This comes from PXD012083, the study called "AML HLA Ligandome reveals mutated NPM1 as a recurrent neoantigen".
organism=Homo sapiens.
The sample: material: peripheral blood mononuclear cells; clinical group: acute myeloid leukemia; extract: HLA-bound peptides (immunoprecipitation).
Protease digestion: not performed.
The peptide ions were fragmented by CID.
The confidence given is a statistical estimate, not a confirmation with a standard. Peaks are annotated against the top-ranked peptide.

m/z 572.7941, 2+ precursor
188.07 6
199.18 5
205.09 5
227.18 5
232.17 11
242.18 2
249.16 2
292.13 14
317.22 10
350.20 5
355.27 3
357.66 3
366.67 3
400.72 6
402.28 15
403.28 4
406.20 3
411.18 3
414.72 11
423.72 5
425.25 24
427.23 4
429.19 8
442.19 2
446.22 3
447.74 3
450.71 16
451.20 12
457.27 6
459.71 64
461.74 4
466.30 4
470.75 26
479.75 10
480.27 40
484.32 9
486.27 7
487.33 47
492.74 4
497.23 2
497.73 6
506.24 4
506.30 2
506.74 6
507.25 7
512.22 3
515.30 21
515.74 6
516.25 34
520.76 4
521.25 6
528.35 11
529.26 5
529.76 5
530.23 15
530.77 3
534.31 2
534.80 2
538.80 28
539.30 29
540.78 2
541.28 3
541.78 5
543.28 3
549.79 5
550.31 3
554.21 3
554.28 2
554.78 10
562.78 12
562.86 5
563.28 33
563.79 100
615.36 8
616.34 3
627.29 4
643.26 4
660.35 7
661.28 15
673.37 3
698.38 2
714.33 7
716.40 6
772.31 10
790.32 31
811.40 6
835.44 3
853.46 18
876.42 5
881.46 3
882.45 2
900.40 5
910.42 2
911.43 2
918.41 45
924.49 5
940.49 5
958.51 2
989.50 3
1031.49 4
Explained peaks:
* 563.79 = prec-H2O 2+
* 459.71 = y7 2+
* 918.41 = y7
* 516.25 = y8 2+
* 790.32 = y6
* 470.75 = b8 2+
* 853.46 = b7
* 450.71 = y7-H2O 2+
* 661.28 = y5
* 530.23 = y4
* 292.13 = y2
* 451.20 = y7-NH3 2+
* 772.31 = y6-H2O
* 484.32 = b4
* 429.19 = y3
* 615.36 = b5
* 507.25 = y8-H2O 2+
* 716.40 = b6
* 350.20 = b6-NH3 2+
* 205.09 = y1
* 227.18 = b2
* 900.40 = y7-H2O
* 940.49 = b8
* 461.74 = b8-H2O 2+
* 427.23 = b7 2+
* 643.26 = y5-H2O
* 466.30 = b4-H2O
* 1031.49 = y8
* 512.22 = y4-H2O
* 355.27 = b3
* 411.18 = y3-H2O
* 835.44 = b7-H2O
* 698.38 = b6-H2O
Likeliest peptide: ILKEMTHSW
Estimated probability: 99%
Molecular formula: C52H81N13O14S
Theoretical neutral mass: 1143.5747 Da
Matched intensity: 49%
Backbone bonds with an ion: 8 of 8
Observed mass: 1143.574 Da
Stretches of unproven order: none